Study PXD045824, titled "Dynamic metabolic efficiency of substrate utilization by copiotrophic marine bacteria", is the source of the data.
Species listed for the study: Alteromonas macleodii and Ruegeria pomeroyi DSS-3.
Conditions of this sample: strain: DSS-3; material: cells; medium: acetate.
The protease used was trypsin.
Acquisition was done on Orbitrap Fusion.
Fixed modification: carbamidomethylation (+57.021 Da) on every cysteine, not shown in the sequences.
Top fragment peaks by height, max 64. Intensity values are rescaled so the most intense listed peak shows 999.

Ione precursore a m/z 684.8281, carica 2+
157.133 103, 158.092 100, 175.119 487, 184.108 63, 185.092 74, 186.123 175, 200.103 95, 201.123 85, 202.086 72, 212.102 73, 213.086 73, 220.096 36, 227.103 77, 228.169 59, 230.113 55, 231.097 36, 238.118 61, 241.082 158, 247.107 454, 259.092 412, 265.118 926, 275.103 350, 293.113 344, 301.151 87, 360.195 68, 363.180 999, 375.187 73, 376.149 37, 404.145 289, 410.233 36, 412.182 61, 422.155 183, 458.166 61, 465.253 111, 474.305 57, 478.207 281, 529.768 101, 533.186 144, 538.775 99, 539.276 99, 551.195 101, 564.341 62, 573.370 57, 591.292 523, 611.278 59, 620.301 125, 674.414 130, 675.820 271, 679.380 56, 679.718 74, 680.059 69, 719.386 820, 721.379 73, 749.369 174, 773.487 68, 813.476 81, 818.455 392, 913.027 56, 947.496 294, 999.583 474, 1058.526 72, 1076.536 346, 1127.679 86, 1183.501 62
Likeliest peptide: EYEEVKLDGMR
Confidence: secure
Alternative assignments: nothing close
Chemical formula: C58H93N15O21S | Calculated mass: 1367.6391 Da | Mass error: +1.8 ppm | Intensity explained: 69% | Taxon: Ruegeria pomeroyi | Observed mass: 1367.642 Da | Order not fixed by the main ion series: G9-M10
Fragment assignments:
y3	363.180
a2	265.118
y6	719.386
y5	591.292
y1	175.119
int EE	259.092
y7	818.455
b2-H2O	275.103
y9	1076.536
b2	293.113
y8	947.496
b3-H2O	404.145
y4	478.207
precursor-H2O 2+	675.820
b3	422.155
int EE-H2O	241.082
b4-H2O	533.186
y10 2+	620.301
y9-H2O 2+	529.768
b4	551.195
y1-NH3	158.092
y9 2+ isotope	539.276
y9 2+	538.775
y9-H2O	1058.526
y6 2+	360.195
int VK	228.169
int EE-CO	231.097